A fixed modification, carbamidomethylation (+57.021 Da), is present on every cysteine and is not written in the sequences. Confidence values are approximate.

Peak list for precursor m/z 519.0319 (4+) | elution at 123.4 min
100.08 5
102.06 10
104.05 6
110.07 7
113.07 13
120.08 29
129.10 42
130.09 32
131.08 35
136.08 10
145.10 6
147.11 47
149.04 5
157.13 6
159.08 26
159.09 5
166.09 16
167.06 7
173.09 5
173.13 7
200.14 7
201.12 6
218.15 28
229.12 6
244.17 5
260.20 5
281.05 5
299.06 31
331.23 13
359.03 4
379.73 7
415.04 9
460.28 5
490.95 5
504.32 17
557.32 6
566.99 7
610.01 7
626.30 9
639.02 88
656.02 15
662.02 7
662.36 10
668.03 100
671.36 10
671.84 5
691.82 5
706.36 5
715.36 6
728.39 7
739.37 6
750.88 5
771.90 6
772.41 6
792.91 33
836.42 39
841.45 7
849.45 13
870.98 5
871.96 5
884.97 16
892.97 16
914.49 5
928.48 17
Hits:
#1 ASSEVERQRWVTALELAK (confidence 99%)
Share of listed intensity explained: 54% | Protein: Oxysterol-binding protein 1 (OSBP, P22059) | Taxon: Homo sapiens | Precursor neutral mass: 2072.098 Da
Peak annotations:
- 102.06: imm. E
- 129.10: y1-H2O
- 130.09: y1-NH3
- 131.08: a2
- 145.10: internal-TA-CO
- 147.11: y1
- 159.08: b2
- 159.09: imm. W
- 173.09: internal-TA
- 200.14: y2-H2O
- 201.12: y2-NH3
- 218.15: y2
- 229.12: internal-EV
- 331.23: y3
- 460.28: y4
- 490.95: y12³⁺
- 566.99: y14³⁺
- 610.01: y15³⁺
- 639.02: y16³⁺
- 668.03: y17³⁺
- 715.36: b12²⁺
- 750.88: b13²⁺
- 928.48: b16²⁺

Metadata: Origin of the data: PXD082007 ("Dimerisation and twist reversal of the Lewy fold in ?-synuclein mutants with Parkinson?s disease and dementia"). Origin (species): Homo sapiens. Recorded for this sample: material: brain; extract: sarkosyl-insoluble fraction; method: label-free LC-MS/MS, Q Exactive Plus. Peptides were generated by digestion with trypsin. Fragmentation was carried out by HCD.